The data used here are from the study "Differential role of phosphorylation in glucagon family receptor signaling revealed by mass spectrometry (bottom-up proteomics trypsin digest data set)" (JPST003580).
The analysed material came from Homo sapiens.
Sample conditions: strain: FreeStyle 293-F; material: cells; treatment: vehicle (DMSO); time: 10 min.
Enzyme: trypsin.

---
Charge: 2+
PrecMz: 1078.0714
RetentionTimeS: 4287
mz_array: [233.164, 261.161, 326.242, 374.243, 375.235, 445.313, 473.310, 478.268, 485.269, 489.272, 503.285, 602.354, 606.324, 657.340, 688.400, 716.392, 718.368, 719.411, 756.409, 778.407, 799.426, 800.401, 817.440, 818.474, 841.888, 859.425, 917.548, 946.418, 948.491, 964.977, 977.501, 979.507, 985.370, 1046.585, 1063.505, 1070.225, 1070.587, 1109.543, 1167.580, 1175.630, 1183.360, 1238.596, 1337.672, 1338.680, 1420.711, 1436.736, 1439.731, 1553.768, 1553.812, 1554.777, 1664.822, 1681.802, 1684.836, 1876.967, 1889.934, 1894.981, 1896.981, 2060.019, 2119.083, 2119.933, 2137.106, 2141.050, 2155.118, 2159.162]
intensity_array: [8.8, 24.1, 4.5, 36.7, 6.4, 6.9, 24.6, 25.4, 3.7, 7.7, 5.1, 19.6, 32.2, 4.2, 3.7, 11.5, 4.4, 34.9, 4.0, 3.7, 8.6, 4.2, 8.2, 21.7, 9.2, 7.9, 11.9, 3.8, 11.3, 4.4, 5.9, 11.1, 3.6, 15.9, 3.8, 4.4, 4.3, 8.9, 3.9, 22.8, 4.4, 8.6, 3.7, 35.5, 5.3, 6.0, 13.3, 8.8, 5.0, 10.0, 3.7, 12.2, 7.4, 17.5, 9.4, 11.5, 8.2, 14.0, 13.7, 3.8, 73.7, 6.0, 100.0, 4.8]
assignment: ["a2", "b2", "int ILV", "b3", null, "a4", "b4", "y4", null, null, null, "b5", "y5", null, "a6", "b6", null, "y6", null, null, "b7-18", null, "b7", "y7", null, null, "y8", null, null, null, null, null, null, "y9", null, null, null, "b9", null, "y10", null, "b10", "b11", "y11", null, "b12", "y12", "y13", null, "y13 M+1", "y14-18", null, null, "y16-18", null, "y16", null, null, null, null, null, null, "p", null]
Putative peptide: FILVENTYEEVVLQTVMK
Probability correct: 99%
Other possibilities: n/a
Modifications: none
Molecular formula: C99H159N21O30S
Precursor error: +0.0 ppm
Intensity explained: 66%
Cleavages seen: 13 of 17
From protein: Protein Niban 2 (NIBAN2, Q96TA1)
Position in protein: 530-547
Organism: Homo sapiens
Neutral mass: 2154.128 Da